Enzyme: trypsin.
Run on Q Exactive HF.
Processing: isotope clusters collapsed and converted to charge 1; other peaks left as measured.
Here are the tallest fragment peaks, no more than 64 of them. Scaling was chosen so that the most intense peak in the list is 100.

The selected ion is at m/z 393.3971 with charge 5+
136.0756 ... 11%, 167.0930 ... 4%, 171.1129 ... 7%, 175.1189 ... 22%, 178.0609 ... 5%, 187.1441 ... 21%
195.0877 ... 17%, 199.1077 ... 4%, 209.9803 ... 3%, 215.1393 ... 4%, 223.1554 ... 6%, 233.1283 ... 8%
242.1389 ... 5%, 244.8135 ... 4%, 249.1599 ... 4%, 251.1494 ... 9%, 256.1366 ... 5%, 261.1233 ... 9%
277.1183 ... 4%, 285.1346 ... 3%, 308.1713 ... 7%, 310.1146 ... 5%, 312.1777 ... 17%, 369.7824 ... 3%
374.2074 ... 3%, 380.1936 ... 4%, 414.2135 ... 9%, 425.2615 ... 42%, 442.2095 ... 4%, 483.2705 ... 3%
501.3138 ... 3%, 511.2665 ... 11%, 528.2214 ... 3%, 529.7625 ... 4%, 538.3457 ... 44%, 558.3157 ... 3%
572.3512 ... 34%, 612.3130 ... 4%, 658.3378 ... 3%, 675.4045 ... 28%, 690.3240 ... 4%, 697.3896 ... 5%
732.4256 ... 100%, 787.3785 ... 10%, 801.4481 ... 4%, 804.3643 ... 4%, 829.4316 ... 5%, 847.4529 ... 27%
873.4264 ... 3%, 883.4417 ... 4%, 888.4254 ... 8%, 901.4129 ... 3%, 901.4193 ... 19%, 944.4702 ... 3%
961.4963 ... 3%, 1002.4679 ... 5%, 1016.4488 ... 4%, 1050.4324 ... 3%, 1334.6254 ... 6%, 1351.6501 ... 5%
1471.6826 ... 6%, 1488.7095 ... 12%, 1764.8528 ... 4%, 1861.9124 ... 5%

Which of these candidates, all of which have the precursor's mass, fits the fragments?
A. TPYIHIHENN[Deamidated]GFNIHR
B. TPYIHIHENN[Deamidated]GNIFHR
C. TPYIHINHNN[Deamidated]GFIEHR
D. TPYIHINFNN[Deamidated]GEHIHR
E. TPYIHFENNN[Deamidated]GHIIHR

Pick E, TPYIHFENNN[Deamidated]GHIIHR.

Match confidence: secure, 99%
Identified fragments: 175.12 y1 | 312.18 y2 | 425.26 y3 | 538.35 y4 | 675.40 y5 | 732.43 y6 | 244.81 y6+++ | 847.45 y7 | 961.50 y8 | 1351.65 y11 | 1488.71 y12 | 1764.85 y14 | 1861.91 y15 | 199.11 b2 | 612.31 b5 | 380.19 b6++ | 888.43 b7 | 1002.47 b8 | 944.47 y8-NH3 | 529.76 y9-NH3++ | 1334.63 y11-NH3 | 1471.68 y12-NH3 | 171.11 a2 | 167.09 int. GH-CO | 195.09 int. GH | 223.16 int. IH-CO | 233.13 int. PY-CO | 251.15 int. IH | 261.12 int. PY | 277.12 int. FE | 285.13 int. HF | 308.17 int. GHI | 310.11 int. N[Deamidated]GH | 374.21 int. PYI | 414.21 int. YIH | 511.27 int. PYIH | 528.22 int. HFEN | 658.34 int. PYIHF | 787.38 int. PYIHFE | 136.08 imm Y